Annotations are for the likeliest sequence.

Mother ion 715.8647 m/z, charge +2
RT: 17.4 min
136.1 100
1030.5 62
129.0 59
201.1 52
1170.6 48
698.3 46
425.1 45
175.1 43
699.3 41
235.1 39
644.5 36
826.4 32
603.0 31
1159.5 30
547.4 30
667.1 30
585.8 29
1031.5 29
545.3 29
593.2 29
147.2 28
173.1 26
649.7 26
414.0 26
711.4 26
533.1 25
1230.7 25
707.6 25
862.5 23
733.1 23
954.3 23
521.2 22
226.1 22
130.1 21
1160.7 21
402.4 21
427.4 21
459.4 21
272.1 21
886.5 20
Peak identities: y1 +R (175.1), y5 (644.5), y9 (1030.5), y10 +E (1159.5), y11 +A (1230.7), b2 +SL (201.1), b3 +A (272.1), a2 (173.1), y4 or b6 (545.3), y7 or b9 (886.5), y9+i (1031.5), y10+i (1160.7)
Best match: SLAESGNQVQEIR (confidence 99%)
Modifications: none | Precursor error: -0.9 ppm | Explained intensity: 30%

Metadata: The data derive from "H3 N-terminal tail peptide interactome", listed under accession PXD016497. The sample material stems from Xenopus laevis. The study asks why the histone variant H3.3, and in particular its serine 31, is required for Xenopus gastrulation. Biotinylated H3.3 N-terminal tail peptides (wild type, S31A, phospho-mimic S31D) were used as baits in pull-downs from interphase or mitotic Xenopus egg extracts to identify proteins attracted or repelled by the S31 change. Conditions of this sample: material: egg extract; extract: biotinylated H3.3 N-terminal tail peptide pull-down, streptavidin beads. The enzyme used for digestion was trypsin. Instrument: Orbitrap Fusion (fragmentation by HCD). The fragment scans are low resolution (about ±0.5 m/z).